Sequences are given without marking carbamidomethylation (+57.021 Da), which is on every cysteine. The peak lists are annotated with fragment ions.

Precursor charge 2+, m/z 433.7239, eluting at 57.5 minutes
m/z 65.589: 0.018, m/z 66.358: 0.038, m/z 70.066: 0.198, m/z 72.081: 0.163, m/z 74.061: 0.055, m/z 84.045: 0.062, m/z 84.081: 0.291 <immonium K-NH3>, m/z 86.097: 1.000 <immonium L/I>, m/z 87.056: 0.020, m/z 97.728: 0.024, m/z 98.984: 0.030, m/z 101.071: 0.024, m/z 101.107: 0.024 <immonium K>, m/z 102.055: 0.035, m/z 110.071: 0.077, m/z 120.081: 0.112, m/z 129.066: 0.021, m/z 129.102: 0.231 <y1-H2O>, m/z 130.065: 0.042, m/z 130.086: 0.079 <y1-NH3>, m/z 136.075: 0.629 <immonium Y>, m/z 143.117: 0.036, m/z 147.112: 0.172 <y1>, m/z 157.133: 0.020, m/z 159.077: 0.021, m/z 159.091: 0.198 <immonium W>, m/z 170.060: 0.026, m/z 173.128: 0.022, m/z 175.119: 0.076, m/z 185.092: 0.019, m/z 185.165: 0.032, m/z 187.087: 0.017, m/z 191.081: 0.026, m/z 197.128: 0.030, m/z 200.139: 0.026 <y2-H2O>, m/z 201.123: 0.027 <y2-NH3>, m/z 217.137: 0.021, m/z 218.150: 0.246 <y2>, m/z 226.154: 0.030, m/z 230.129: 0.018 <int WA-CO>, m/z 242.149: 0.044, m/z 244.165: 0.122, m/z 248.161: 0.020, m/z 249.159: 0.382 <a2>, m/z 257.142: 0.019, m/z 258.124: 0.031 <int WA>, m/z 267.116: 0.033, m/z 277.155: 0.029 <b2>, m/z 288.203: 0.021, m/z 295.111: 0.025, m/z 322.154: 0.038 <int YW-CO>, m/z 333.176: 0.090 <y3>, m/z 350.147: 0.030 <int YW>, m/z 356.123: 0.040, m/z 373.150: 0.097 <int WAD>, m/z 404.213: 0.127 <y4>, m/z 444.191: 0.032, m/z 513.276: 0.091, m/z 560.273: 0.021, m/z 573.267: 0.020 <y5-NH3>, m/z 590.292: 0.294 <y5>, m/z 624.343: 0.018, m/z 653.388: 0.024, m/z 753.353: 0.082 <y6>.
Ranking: {"LYWADAK": "99%"}
Chemical formula: C42H59N9O11
Precursor mass error: -0.2 ppm
Bond coverage: 6 of 6
Precursor neutral mass: 865.433 Da
Residues the ladder does not order: none

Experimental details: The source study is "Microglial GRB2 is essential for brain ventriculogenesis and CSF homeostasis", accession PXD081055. The sample comes from Mus musculus. The sample: material: whole brain; genotype: microglia-specific Grb2 knockout (Cx3cr1-Cre Grb2 fl/fl); health: hydrocephalus. Proteolysis: trypsin. Acquisition: HCD on Q Exactive Plus.